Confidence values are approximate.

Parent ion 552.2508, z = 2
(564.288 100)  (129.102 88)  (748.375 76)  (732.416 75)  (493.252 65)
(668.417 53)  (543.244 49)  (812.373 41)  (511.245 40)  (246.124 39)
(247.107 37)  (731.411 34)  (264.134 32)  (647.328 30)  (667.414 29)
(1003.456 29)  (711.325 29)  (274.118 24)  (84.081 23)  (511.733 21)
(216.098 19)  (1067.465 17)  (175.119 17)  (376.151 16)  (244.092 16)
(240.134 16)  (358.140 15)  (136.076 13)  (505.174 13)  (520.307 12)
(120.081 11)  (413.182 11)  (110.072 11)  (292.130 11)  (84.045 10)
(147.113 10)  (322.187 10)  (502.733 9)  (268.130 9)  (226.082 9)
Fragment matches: imm Q-NH3 (84.05) | imm F (120.08) | imm Y (136.08) | y(1) (175.12) | a(2) (264.13) | b(2)-H2O (274.12) | b(2) (292.13) | y(2) (322.19) | b(3)-NH3 (376.15) | y(4) (493.25) | precursor-H2O^2 (543.24) | y(5) (564.29) | y(6)-CH4SO (647.33) | y(6) (711.33) | y(7)-CH4SO (748.38) | y(7) (812.37)
Match: QYTM(ox)AGNFR (confident)
Modified residues: oxidation on M4
Molecular formula: C47H70N14O15S
Precursor mass error: +0.4 ppm
Intensity explained: 46%
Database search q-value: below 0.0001
Organism: Sordaria macrospora
Neutral mass: 1102.487 Da
Residues the ladder does not order: Q1-Y2, G6-N7

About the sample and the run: The sample comes from Sordaria macrospora. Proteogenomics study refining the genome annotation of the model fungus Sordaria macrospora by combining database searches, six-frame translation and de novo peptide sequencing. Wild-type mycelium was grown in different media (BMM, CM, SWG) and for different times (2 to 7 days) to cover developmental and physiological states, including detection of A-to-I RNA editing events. Enzyme: trypsin.